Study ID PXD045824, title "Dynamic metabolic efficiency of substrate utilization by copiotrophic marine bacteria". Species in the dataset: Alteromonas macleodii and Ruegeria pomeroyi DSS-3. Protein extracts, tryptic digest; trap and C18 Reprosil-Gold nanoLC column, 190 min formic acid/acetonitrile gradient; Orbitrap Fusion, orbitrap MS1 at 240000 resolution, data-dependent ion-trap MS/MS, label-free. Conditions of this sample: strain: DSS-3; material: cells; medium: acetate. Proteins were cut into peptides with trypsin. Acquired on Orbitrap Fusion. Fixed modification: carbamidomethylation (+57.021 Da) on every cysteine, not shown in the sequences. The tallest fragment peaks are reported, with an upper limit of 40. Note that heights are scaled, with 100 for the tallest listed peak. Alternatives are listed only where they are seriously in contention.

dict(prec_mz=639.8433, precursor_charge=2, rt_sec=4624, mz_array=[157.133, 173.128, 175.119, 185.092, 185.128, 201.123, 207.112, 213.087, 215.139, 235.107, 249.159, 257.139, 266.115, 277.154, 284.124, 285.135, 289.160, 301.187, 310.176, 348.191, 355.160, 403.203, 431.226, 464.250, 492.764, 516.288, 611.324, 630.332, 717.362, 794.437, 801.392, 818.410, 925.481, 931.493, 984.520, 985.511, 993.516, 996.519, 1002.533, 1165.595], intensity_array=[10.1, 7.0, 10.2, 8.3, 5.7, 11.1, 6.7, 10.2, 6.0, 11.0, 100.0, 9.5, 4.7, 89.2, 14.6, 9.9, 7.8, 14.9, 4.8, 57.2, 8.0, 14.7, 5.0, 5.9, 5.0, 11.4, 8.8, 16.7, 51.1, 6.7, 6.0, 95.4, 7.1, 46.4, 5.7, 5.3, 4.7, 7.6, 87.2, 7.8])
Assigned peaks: [(175.119, "y1"), (289.160, "y3"), (403.203, "y4"), (516.288, "y5"), (630.332, "y6"), (717.362, "y7"), (818.410, "y8"), (931.493, "y9"), (1002.533, "y10"), (1165.595, "y11"), (277.154, "b2"), (348.191, "b3"), (984.520, "y10-H2O"), (985.511, "y10-NH3"), (492.764, "y10-H2O++"), (249.159, "a2"), (157.133, "int AL-CO"), (185.128, "int AL"), (207.112, "int YA-CO"), (215.139, "int LT"), (235.107, "int YA")]
Candidate peptides:
1. LYALTSNLNGGR [very strong]
Modifications: none
Mass error: -0.6 ppm
Intensity explained: 81%
Cleavages seen: 10 of 11
From protein: Na(+)-translocating NADH-quinone reductase subunit A (nqrA, Q5LLJ1)
Residues: 361-372
Organism: Ruegeria pomeroyi
Measured neutral mass: 1277.672 Da
Order taken from the database: none